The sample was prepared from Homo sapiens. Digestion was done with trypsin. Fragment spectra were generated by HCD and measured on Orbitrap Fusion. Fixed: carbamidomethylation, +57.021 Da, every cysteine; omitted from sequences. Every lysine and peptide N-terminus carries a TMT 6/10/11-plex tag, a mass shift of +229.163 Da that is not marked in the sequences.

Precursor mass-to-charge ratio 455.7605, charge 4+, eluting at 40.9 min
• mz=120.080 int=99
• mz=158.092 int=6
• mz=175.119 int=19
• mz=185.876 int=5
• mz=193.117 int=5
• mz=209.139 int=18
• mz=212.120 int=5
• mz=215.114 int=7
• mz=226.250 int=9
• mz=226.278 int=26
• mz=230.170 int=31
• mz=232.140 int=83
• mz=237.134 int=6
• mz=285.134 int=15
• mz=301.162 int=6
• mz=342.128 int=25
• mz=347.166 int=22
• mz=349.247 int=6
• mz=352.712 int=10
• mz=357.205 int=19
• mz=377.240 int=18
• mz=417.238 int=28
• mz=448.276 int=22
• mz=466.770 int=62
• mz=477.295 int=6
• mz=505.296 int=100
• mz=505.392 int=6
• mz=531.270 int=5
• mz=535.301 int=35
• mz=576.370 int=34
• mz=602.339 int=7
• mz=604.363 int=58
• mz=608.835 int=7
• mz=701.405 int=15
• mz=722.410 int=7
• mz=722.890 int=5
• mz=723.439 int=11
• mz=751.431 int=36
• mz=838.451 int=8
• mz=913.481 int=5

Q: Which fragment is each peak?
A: y1 at 175.12 | y2 at 232.14 | y3 at 347.17 | y4^2 at 352.71 | y5^2 at 417.24 | y6^2 at 466.77 | y7^2 at 535.30 | y7^3 at 357.21 | y8^2 at 608.84 | y11^2 at 722.41 | b1 at 377.24 | b2 at 448.28 | b3 at 505.30 | b4 at 604.36 | b5 at 751.43 | y1-NH3 at 158.09 | y2-NH3 at 215.11 | a1 at 349.25 | a3 at 477.30 | a4 at 576.37 | a5 at 723.44 | int(HV-CO) at 209.14 | int(HV) at 237.13 | int(FH) at 285.13 | int(EKN(deam)) at 602.34 | int(VEKN(deam)) at 701.41 | imm. F at 120.08 | intact tag at 230.17

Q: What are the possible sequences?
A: FAGVFHVEKN(deam)GR
Estimated confidence: 99%

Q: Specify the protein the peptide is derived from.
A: CD44 antigen (CD44, P16070), residues 30 to 41.